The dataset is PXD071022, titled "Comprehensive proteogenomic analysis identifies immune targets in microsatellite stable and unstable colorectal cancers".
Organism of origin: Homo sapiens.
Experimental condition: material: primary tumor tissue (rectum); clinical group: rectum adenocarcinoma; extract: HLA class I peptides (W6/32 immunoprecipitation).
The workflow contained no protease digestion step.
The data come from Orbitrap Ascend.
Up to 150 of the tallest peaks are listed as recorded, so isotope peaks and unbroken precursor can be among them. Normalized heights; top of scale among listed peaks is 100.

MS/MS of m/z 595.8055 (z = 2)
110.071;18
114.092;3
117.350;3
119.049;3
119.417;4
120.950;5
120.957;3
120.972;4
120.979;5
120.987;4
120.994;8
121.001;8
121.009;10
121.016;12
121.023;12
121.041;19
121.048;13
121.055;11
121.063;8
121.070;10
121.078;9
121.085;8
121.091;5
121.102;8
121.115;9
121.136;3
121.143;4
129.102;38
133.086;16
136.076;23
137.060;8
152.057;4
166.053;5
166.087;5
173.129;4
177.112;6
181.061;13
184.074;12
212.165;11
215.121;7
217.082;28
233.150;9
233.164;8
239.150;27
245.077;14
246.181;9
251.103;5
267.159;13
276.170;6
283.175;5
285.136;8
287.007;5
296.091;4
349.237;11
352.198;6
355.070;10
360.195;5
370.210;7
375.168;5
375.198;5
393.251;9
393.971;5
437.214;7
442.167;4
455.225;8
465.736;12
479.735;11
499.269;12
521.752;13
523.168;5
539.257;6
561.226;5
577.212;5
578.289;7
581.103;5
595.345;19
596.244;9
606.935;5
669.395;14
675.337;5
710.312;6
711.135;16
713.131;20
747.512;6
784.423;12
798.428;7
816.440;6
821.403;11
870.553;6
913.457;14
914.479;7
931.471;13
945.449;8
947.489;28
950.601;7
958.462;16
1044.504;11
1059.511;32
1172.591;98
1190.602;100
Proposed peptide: KMDWIFHTI (confidence 99%)
Formula: C57H83N13O13S | Calculated monoisotopic mass: 1189.5954 Da | Explained intensity: 25% | Backbone bonds with an ion: 5 of 8 | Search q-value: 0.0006 | Species: Homo sapiens | Order taken from the database: K1-M2, W4-F6
Identified fragments: 1190.602 = p, 1059.511 = b8, 110.071 = imm(H), 958.462 = b7, 913.457 = y7-H2O, 931.471 = y7, 499.269 = y4-H2O, 479.735 = b7 2+, 821.403 = b6, 1044.504 = y8-H2O, 233.150 = y2, 370.210 = y3, 798.428 = y6-H2O, 352.198 = y3-H2O, 816.440 = y6, 375.168 = b3, 114.092 = y1-H2O
Probably co-isolated: DEYDYLFKV [z=2] - 245.077 = b2, 246.181 = y2, 393.251 = y3, 523.168 = b4, 669.395 = y5, 784.423 = y6, 947.489 = y7